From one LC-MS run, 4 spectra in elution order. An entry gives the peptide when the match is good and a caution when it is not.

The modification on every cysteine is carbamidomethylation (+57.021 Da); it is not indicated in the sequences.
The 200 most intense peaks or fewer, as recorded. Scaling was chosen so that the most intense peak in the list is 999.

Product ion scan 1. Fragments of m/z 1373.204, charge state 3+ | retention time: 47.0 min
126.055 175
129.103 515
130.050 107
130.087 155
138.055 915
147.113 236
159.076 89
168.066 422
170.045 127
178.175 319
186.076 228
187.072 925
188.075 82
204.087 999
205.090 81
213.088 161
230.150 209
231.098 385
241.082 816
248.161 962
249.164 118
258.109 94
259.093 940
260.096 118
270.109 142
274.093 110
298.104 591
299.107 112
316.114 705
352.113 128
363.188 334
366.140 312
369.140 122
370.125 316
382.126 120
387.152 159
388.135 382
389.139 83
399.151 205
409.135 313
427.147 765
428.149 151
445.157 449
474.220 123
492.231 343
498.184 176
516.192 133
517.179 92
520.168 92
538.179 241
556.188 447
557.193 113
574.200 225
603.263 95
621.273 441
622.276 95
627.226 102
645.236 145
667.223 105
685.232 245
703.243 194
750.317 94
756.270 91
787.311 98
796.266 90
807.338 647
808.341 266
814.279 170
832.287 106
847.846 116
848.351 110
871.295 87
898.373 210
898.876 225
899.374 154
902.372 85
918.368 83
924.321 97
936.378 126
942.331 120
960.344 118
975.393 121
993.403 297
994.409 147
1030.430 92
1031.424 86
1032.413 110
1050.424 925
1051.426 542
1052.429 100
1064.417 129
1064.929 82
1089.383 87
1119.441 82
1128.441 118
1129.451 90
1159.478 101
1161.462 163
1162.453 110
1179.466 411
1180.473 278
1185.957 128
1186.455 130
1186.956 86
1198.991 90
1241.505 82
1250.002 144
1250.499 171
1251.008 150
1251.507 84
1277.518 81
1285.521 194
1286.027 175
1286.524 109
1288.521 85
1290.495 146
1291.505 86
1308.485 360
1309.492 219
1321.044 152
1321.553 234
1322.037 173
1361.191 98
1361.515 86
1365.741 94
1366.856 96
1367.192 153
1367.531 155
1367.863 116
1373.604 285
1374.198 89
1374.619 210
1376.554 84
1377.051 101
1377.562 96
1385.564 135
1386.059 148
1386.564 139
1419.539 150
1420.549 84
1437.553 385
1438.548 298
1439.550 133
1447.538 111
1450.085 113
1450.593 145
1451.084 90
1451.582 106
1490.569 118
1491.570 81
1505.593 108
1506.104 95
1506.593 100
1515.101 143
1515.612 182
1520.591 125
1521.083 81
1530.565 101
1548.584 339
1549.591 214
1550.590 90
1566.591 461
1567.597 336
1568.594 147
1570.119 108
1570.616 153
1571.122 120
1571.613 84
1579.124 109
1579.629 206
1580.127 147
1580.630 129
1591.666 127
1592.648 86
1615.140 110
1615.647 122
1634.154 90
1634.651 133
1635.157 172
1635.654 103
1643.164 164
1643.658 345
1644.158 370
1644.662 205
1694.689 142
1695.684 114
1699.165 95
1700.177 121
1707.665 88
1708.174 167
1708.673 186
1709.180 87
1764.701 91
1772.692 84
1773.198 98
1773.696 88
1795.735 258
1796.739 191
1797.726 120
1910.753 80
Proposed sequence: EEGEEEEGAEEEEAAKDESEDTKEEEEGGEGEEEDTK at M+1
Confidence in the match: 0.99
Modified residues: none
Matched intensity: 72%
Backbone bonds with an ion: 31 of 36
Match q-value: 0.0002
Identified fragments:
* 147.11 = y1
* 248.16 = y2
* 363.19 = y3
* 492.23 = y4
* 621.27 = y5
* 750.32 = y6
* 807.34 = y7
* 936.38 = y8
* 993.40 = y9
* 1050.42 = y10
* 1179.47 = y11
* 1437.55 = y13
* 1566.59 = y14
* 1694.69 = y15
* 847.85 = y15^2+
* 1795.74 = y16
* 898.37 = y16^2+
* 1910.75 = y17
* 1128.44 = y20^2+
* 1185.96 = y21^2+
* 1250.00 = y22^2+
* 1285.52 = y23^2+
* 1321.04 = y24^2+
* 1385.56 = y25^2+
* 1450.09 = y26^2+
* 1579.12 = y28^2+
* 1643.16 = y30^2+
* 1707.67 = y31^2+
* 259.09 = b2
* 316.11 = b3
* 445.16 = b4
* 574.20 = b5
* 703.24 = b6
* 832.29 = b7
* 960.34 = b9
* 1089.38 = b10
* 129.10 = y1-H2O
* 130.09 = y1-NH3
* 230.15 = y2-H2O
* 474.22 = y4-H2O
* 603.26 = y5-H2O
* 918.37 = y8-H2O
* 975.39 = y9-H2O
* 1032.41 = y10-H2O
* 1161.46 = y11-H2O
* 1290.50 = y12-H2O
* 1419.54 = y13-H2O
* 1548.58 = y14-H2O
* 1119.44 = y20-H2O^2+
* 1376.55 = y25-H2O^2+
* 1505.59 = y27-H2O^2+
* 1570.12 = y28-H2O^2+
* 1634.15 = y30-H2O^2+
* 1699.17 = y31-NH3^2+
* 241.08 = b2-H2O
* 298.10 = b3-H2O
* 427.15 = b4-H2O
* 556.19 = b5-H2O
* 685.23 = b6-H2O
* 814.28 = b7-H2O
* 871.30 = b8-H2O
* 942.33 = b9-H2O
* 231.10 = a2
* 1366.86 = p-H2O^3+
* 159.08 = internal EG-CO
* 187.07 = internal EG
* 258.11 = internal EGA
* 370.13 = internal EEE-H2O
* 387.15 = internal EEGA
* 388.14 = internal EEE
* 517.18 = internal EEEE
* 188.08 = internal EG isotope
* 249.16 = y2 isotope
* 260.10 = b2 isotope
* 299.11 = b3-H2O isotope
* 389.14 = internal EEE isotope
* 428.15 = b4-H2O isotope
* 557.19 = b5-H2O isotope
* 622.28 = y5 isotope
* 808.34 = y7 isotope
* 848.35 = y15^2+ isotope
* 898.88 = y16^2+ isotope
* 899.37 = y16^2+ 2nd isotope
* 994.41 = y9 isotope
* 1051.43 = y10 isotope
* 1052.43 = y10 2nd isotope
* 1180.47 = y11 isotope
* 1186.46 = y21^2+ isotope
* 1186.96 = y21^2+ 2nd isotope
* 1250.50 = y22^2+ isotope
* 1251.01 = y22^2+ 2nd isotope
* 1251.51 = y22^2+ 3rd isotope
* 1286.03 = y23^2+ isotope
* 1286.52 = y23^2+ 2nd isotope
* 1291.51 = y12-H2O isotope
* 1321.55 = y24^2+ isotope
* 1367.19 = p-H2O^3+ isotope
* 1367.53 = p-H2O^3+ 2nd isotope
* 1367.86 = p-H2O^3+ 3rd isotope
* 1377.05 = y25-H2O^2+ isotope
* 1377.56 = y25-H2O^2+ 2nd isotope
* 1386.06 = y25^2+ isotope
* 1386.56 = y25^2+ 2nd isotope
* 1420.55 = y13-H2O isotope
* 1438.55 = y13 isotope
* 1439.55 = y13 2nd isotope
* 1450.59 = y26^2+ isotope
* 1451.08 = y26^2+ 2nd isotope
* 1451.58 = y26^2+ 3rd isotope
* 1506.10 = y27-H2O^2+ isotope
* 1506.59 = y27-H2O^2+ 2nd isotope
* 1549.59 = y14-H2O isotope
* 1550.59 = y14-H2O 2nd isotope
* 1567.60 = y14 isotope
* 1568.59 = y14 2nd isotope
* 1570.62 = y28-H2O^2+ isotope
* 1571.12 = y28-H2O^2+ 2nd isotope
* 1571.61 = y28-H2O^2+ 3rd isotope
* 1579.63 = y28^2+ isotope
* 1580.13 = y28^2+ 2nd isotope
* 1580.63 = y28^2+ 3rd isotope
* 1634.65 = y30-H2O^2+ isotope
* 1635.16 = y30-H2O^2+ 2nd isotope
* 1635.65 = y30-H2O^2+ 3rd isotope
* 1643.66 = y30^2+ isotope
* 1644.16 = y30^2+ 2nd isotope
* 1644.66 = y30^2+ 3rd isotope
* 1695.68 = y15 isotope
* 1708.17 = y31^2+ isotope
* 1708.67 = y31^2+ 2nd isotope
* 1709.18 = y31^2+ 3rd isotope
* 1796.74 = y16 isotope

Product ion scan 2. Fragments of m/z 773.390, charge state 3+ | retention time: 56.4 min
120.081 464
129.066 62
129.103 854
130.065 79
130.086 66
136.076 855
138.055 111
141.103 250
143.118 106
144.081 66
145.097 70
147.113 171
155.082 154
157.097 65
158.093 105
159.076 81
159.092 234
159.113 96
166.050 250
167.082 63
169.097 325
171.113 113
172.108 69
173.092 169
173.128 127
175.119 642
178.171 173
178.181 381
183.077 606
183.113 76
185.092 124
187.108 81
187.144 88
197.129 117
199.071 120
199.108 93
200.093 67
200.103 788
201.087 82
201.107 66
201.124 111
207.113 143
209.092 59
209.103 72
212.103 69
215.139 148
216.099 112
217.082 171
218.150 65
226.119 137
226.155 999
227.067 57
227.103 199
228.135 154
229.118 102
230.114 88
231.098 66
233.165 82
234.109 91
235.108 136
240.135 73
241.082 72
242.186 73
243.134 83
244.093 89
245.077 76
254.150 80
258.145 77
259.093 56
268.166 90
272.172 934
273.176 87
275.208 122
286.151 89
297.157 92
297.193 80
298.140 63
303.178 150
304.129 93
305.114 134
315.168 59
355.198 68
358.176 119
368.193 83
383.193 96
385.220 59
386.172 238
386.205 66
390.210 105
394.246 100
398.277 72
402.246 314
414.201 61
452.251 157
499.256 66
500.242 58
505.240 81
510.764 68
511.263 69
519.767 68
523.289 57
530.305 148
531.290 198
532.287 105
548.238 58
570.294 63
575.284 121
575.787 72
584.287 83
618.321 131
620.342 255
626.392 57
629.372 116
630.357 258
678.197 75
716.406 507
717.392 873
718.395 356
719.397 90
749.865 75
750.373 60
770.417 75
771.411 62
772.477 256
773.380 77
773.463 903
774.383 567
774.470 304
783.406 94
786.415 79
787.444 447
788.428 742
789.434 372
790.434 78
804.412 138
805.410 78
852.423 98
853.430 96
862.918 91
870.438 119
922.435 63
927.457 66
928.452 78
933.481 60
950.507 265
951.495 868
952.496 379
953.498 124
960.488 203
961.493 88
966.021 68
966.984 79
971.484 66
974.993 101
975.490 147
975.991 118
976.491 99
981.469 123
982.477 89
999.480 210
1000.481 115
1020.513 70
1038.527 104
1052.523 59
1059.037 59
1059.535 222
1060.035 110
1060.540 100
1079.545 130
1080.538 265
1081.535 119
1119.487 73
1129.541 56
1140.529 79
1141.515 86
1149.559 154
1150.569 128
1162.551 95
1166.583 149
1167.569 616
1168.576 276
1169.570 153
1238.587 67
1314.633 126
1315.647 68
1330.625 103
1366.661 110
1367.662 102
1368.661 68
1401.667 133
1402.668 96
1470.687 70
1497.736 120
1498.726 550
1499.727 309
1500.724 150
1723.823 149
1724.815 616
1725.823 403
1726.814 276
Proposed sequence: AQPAPKPEPSFSEYASVQ[Deamidated]VQR at M+1
Confidence in the match: 0.90
Modified residues: deamidation on Q18
Matched intensity: 57%
Backbone bonds with an ion: 17 of 20
Identified fragments:
* 175.12 = y1
* 303.18 = y2
* 402.25 = y3
* 531.29 = y4
* 630.36 = y5
* 717.39 = y6
* 788.43 = y7
* 951.50 = y8
* 1080.54 = y9
* 1167.57 = y10
* 584.29 = y10^2+
* 1314.63 = y11
* 1401.67 = y12
* 1498.73 = y13
* 749.87 = y13^2+
* 1724.82 = y15
* 862.92 = y15^2+
* 975.49 = y17^2+
* 1059.54 = y19^2+
* 200.10 = b2
* 297.16 = b3
* 368.19 = b4
* 1366.66 = b13
* 158.09 = y1-NH3
* 286.15 = y2-NH3
* 385.22 = y3-NH3
* 770.42 = y7-H2O
* 771.41 = y7-NH3
* 386.21 = y7-NH3^2+
* 933.48 = y8-H2O
* 1149.56 = y10-H2O
* 575.28 = y10-H2O^2+
* 966.98 = y17-NH3^2+
* 183.08 = b2-NH3
* 999.48 = b19-NH3^2+
* 172.11 = a2
* 141.10 = internal PA-CO
* 157.10 = internal PS-CO
* 159.08 = internal AS
* 159.11 = internal SV-CO
* 167.08 = internal PS-H2O
* 169.10 = internal PA
* 185.09 = internal PS
* 187.11 = internal SV
* 199.07 = internal SE-H2O
* 199.11 = internal PE-CO
* 201.12 = internal VQ[Deamidated]-CO
* 207.11 = internal SF-CO
* 209.09 = internal PE-H2O
* 217.08 = internal SE
* 226.12 = internal QP
* 226.16 = internal PK
* 227.10 = internal PE
* 228.14 = internal VQ
* 229.12 = internal VQ[Deamidated]
* 235.11 = internal SF
* 240.14 = internal ASV-H2O
* 258.15 = internal ASV
* 297.19 = internal APK
* 355.20 = internal KPE
* 394.25 = internal PAPK
* 452.25 = internal PKPE
* 548.24 = internal PSFSE
* 620.34 = internal PAPKPE
* 120.08 = imm. F
* 136.08 = imm. Y
* 201.11 = b2 isotope
* 575.79 = y10-H2O^2+ isotope
* 718.40 = y6 isotope
* 719.40 = y6 2nd isotope
* 750.37 = y13^2+ isotope
* 789.43 = y7 isotope
* 790.43 = y7 2nd isotope
* 952.50 = y8 isotope
* 953.50 = y8 2nd isotope
* 975.99 = y17^2+ isotope
* 976.49 = y17^2+ 2nd isotope
* 1060.04 = y19^2+ isotope
* 1060.54 = y19^2+ 2nd isotope
* 1081.54 = y9 isotope
* 1150.57 = y10-H2O isotope
* 1168.58 = y10 isotope
* 1169.57 = y10 2nd isotope
* 1315.65 = y11 isotope
* 1367.66 = b13 isotope
* 1368.66 = b13 2nd isotope
* 1402.67 = y12 isotope
* 1499.73 = y13 isotope
* 1500.72 = y13 2nd isotope
* 1725.82 = y15 isotope
* 1726.81 = y15 2nd isotope

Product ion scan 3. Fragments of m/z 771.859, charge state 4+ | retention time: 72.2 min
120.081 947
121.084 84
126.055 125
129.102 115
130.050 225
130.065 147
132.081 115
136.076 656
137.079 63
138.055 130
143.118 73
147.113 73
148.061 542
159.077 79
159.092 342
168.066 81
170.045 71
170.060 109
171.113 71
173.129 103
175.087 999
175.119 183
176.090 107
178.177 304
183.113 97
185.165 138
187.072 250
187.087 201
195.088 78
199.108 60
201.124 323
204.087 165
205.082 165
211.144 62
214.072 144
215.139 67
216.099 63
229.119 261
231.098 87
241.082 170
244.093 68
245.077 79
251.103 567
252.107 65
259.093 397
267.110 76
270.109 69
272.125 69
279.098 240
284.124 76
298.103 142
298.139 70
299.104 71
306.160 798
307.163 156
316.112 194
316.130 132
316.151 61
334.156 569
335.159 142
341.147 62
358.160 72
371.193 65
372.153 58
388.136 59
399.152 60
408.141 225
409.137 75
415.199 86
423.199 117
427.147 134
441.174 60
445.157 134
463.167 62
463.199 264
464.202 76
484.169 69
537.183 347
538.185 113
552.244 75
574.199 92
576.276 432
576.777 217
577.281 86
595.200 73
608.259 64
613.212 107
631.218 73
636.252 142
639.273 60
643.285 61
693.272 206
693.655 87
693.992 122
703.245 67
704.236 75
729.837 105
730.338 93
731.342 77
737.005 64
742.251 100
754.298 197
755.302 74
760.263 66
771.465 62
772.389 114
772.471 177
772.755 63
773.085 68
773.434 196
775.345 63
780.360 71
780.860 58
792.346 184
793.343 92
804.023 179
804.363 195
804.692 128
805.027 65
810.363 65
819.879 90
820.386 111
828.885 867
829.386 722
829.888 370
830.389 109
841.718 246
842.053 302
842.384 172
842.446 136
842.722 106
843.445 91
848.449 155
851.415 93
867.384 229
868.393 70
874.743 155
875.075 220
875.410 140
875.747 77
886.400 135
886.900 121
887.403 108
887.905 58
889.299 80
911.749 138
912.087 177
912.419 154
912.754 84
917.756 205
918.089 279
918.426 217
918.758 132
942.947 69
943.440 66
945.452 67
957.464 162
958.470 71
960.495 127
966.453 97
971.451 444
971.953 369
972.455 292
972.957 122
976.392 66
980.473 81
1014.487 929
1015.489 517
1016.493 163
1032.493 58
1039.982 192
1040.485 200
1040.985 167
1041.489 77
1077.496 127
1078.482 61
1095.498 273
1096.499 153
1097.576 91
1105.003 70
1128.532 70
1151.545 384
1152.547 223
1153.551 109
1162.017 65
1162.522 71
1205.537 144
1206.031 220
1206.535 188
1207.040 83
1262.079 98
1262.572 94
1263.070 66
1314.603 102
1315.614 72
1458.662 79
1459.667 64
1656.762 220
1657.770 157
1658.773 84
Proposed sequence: FWEVISDEHGIDPTGSYHGDSD[Dehydrated]LQLER
Confidence in the match: 0.55
Competing matches: FWEVISDEHGIDPTGSYHGDS[Dehydrated]DLQLER (0.15); FWEVISDEHGIDPTGSYHGDSDLQLE[Dehydrated]R (0.10)
Identified fragments for the leading candidate:
* 175.12 = y1
* 842.45 = y7
* 957.46 = y8
* 1014.49 = y9
* 1151.55 = y10
* 576.28 = y10^2+
* 1314.60 = y11
* 1458.66 = y13
* 729.84 = y13^2+
* 780.36 = y14^2+
* 1656.76 = y15
* 828.89 = y15^2+
* 886.40 = y16^2+
* 942.95 = y17^2+
* 971.45 = y18^2+
* 1039.98 = y19^2+
* 693.66 = y19^3+
* 1162.02 = y21^2+
* 1205.54 = y22^2+
* 804.02 = y22^3+
* 1262.08 = y23^2+
* 841.72 = y23^3+
* 874.74 = y24^3+
* 917.76 = y25^3+
* 334.16 = b2
* 463.20 = b3
* 819.88 = y15-H2O^2+
* 1095.50 = y20-H2O^2+
* 306.16 = a2
* 143.12 = internal GI-CO
* 159.08 = internal TG
* 171.11 = internal GI
* 173.13 = internal IS-CO
* 183.11 = internal IS-H2O
* 195.09 = internal HG
* 199.11 = internal PT
* 201.12 = internal IS
* 229.12 = internal EV
* 245.08 = internal DE
* 251.10 = internal SY
* 267.11 = internal EH
* 298.14 = internal SD[Dehydrated]L
* 316.13 = internal WE
* 316.15 = internal ISD
* 371.19 = internal QLE
* 415.20 = internal WEV
* 423.20 = internal HGID
* 643.29 = internal PTGSYH
* 120.08 = imm. F
* 136.08 = imm. Y
* 159.09 = imm. W
* 121.08 = imm. F isotope
* 137.08 = imm. Y isotope
* 252.11 = internal SY isotope
* 307.16 = a2 isotope
* 335.16 = b2 isotope
* 464.20 = b3 isotope
* 576.78 = y10^2+ isotope
* 577.28 = y10^2+ 2nd isotope
* 693.99 = y19^3+ isotope
* 730.34 = y13^2+ isotope
* 780.86 = y14^2+ isotope
* 804.36 = y22^3+ isotope
* 804.69 = y22^3+ 2nd isotope
* 805.03 = y22^3+ 3rd isotope
* 820.39 = y15-H2O^2+ isotope
* 829.39 = y15^2+ isotope
* 829.89 = y15^2+ 2nd isotope
* 830.39 = y15^2+ 3rd isotope
* 842.05 = y23^3+ isotope
* 842.38 = y23^3+ 2nd isotope
* 842.72 = y23^3+ 3rd isotope
* 843.45 = y7 isotope
* 875.08 = y24^3+ isotope
* 875.41 = y24^3+ 2nd isotope
* 875.75 = y24^3+ 3rd isotope
* 886.90 = y16^2+ isotope
* 887.40 = y16^2+ 2nd isotope
* 887.91 = y16^2+ 3rd isotope
* 918.09 = y25^3+ isotope
* 918.43 = y25^3+ 2nd isotope
* 918.76 = y25^3+ 3rd isotope
* 958.47 = y8 isotope
* 971.95 = y18^2+ isotope
* 972.46 = y18^2+ 2nd isotope
* 972.96 = y18^2+ 3rd isotope
* 1015.49 = y9 isotope
* 1016.49 = y9 2nd isotope
* 1040.49 = y19^2+ isotope
* 1040.99 = y19^2+ 2nd isotope
* 1041.49 = y19^2+ 3rd isotope
* 1152.55 = y10 isotope
* 1153.55 = y10 2nd isotope
* 1162.52 = y21^2+ isotope
* 1206.03 = y22^2+ isotope
* 1206.54 = y22^2+ 2nd isotope
* 1207.04 = y22^2+ 3rd isotope
* 1262.57 = y23^2+ isotope
* 1263.07 = y23^2+ 2nd isotope
* 1315.61 = y11 isotope
* 1459.67 = y13 isotope
* 1657.77 = y15 isotope
* 1658.77 = y15 2nd isotope

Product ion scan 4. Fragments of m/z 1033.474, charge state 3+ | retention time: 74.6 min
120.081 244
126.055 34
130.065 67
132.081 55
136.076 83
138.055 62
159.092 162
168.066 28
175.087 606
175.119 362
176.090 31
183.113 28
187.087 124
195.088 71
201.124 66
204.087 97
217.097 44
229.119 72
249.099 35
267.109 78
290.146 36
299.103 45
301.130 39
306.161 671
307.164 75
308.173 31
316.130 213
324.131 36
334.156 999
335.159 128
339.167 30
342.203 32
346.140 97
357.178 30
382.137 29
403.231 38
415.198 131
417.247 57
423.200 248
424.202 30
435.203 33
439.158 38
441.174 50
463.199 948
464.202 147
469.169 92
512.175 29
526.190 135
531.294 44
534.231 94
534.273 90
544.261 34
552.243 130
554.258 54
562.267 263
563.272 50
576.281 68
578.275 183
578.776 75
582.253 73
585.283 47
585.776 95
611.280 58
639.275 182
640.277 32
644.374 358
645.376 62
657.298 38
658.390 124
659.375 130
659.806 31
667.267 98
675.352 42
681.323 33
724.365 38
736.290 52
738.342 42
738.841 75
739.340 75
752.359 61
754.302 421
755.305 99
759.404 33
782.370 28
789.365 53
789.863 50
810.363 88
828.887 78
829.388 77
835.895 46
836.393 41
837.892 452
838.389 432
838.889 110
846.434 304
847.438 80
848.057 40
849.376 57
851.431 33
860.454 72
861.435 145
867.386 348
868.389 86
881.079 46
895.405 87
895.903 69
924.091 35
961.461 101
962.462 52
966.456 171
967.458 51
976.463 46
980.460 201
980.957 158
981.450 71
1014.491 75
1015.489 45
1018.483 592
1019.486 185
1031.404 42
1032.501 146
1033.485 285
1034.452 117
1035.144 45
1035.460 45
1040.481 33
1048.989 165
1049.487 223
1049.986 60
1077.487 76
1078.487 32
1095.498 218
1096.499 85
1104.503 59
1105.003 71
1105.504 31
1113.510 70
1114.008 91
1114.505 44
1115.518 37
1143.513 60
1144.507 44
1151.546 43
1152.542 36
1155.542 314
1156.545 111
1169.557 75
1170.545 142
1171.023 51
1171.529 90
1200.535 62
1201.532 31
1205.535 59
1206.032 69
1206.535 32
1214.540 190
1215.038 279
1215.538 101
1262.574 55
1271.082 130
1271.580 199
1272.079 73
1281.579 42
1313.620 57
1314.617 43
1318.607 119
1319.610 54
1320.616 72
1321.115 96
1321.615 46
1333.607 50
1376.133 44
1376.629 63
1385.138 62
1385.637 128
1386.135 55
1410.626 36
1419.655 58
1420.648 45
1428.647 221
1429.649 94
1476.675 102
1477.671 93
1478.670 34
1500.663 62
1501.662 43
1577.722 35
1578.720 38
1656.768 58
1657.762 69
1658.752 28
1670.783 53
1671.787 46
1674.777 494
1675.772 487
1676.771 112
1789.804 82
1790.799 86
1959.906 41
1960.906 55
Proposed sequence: unidentified

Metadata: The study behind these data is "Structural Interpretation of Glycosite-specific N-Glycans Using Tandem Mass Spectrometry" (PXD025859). The study develops StrucGP, an algorithm for interpreting site-specific N-glycan structures on intact glycopeptides from tandem mass spectra. Intact glycopeptides from mouse brain, Drosophila cells and a mixture of four standard glycoproteins were analysed, using different combinations of desalting and enrichment columns and exoglycosidase digestions (sialidase, fucosidase, hexosaminidase, galactosidase) to validate the structure assignments. The protein sample was treated with trypsin for digestion. Fragment spectra were generated by HCD and measured on Orbitrap Fusion Lumos.